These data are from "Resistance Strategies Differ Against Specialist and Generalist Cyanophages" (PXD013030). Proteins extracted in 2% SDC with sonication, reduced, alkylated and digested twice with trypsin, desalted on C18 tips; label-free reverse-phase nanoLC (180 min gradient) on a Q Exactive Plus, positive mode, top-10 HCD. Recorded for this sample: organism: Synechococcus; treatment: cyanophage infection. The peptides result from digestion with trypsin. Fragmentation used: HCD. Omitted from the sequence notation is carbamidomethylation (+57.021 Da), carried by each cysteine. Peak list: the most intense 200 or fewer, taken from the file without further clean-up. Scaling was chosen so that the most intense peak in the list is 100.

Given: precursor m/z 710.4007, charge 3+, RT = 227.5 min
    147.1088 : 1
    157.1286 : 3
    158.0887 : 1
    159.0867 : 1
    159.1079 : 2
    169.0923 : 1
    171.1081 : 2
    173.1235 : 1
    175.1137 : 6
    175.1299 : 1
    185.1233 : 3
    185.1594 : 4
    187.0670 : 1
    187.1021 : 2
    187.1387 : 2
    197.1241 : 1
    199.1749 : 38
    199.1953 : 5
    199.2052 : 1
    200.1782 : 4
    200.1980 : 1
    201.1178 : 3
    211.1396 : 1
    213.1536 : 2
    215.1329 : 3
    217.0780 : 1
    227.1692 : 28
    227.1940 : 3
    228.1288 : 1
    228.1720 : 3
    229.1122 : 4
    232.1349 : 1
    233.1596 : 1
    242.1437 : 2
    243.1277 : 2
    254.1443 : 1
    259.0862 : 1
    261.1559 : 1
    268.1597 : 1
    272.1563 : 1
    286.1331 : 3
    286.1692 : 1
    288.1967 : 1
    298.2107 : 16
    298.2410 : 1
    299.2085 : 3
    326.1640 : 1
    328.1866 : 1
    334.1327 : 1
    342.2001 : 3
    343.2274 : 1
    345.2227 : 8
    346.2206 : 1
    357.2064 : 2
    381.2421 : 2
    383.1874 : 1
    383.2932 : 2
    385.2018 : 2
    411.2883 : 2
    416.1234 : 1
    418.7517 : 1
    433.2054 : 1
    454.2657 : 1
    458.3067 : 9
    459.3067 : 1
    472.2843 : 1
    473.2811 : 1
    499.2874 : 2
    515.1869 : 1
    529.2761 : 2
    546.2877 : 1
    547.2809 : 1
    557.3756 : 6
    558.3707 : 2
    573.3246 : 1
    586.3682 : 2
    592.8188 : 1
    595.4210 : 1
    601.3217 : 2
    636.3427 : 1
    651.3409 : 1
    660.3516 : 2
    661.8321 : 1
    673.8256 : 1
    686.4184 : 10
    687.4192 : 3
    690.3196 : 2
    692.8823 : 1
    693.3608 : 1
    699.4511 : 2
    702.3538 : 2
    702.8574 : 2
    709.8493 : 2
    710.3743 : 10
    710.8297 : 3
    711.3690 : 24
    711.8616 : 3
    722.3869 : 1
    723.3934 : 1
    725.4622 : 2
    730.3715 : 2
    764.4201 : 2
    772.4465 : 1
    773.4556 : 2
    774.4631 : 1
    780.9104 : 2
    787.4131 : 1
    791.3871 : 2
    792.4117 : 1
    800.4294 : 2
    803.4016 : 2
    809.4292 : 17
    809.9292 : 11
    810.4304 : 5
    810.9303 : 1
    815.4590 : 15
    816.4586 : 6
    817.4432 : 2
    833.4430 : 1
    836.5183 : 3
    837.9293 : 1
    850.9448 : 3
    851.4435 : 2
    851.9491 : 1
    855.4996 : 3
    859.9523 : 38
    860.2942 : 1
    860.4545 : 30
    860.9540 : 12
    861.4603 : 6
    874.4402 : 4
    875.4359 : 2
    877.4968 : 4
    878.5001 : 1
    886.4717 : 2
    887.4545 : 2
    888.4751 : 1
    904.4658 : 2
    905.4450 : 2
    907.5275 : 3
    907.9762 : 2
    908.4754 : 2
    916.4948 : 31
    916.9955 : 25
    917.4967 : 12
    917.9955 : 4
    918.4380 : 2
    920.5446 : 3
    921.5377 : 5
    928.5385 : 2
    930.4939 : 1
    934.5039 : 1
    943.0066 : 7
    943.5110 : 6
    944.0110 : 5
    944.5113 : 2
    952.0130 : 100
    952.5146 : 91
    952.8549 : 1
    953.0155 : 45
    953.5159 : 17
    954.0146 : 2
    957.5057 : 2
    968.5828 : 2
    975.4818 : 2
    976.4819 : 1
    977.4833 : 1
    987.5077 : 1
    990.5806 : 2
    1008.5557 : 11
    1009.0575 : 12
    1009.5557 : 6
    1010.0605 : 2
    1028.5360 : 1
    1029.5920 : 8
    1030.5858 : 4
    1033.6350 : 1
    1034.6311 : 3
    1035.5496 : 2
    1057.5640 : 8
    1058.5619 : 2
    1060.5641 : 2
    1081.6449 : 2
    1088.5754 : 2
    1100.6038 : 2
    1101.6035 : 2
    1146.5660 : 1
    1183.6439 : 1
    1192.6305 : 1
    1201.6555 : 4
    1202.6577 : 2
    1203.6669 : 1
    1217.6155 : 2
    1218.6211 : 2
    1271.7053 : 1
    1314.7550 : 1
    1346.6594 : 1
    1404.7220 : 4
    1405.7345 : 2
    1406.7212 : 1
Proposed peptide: LLALTGRPYDTLEEVIGLR, probability 0.99
Modified residues: none | Elemental formula: C96H161N25O29 | Calculated monoisotopic mass: 2128.1892 Da | Error: -4.2 ppm | Intensity explained: 63% | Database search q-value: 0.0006 | Residues whose order the peaks leave open: G6-R7, P8-D10, G17-R19
Explained peaks: b3 (298.2107); internal-EVI (342.2001); y3 (345.2227); y4 (458.3067); y4 M+1 (459.3067); y5 (557.3756); b11-NH3 2+ (592.8188); y6 (686.4184); y6 M+1 (687.4192); b13 2+ (722.3869); b7 (725.4622); y14-H2O 2+ (800.4294); y14 2+ (809.4292); y14 2+ M+1 (809.9292); y14 2+ M+2 (810.4304); y14 2+ M+3 (810.9303); y7 (815.4590); y7 M+1 (816.4586); y15-H2O 2+ (850.9448); y15-H2O 2+ M+1 (851.4435); y15-H2O 2+ M+2 (851.9491); y15 2+ (859.9523); y15 2+ M+1 (860.4545); y15 2+ M+2 (860.9540); y15 2+ M+3 (861.4603); y16-NH3 2+ (907.9762); y16-NH3 2+ M+1 (908.4754); y16 2+ (916.4948); y16 2+ M+1 (916.9955); y16 2+ M+2 (917.4967); y16 2+ M+3 (917.9955); y8 (928.5385); y17-H2O 2+ (943.0066); y17-H2O 2+ M+1 (943.5110); y17-H2O 2+ M+2 (944.0110); y17-H2O 2+ M+3 (944.5113); y17 2+ (952.0130); y17 2+ M+1 (952.5146); y17 2+ M+2 (953.0155); y17 2+ M+3 (953.5159); y18 2+ (1008.5557); y18 2+ M+1 (1009.0575); y18 2+ M+2 (1009.5557); y18 2+ M+3 (1010.0605); y9 (1029.5920); b10 (1100.6038); b10 M+1 (1101.6035); b11-H2O (1183.6439); b11 (1201.6555); b11 M+1 (1202.6577); b11 M+2 (1203.6669); y12 (1404.7220); y12 M+1 (1405.7345)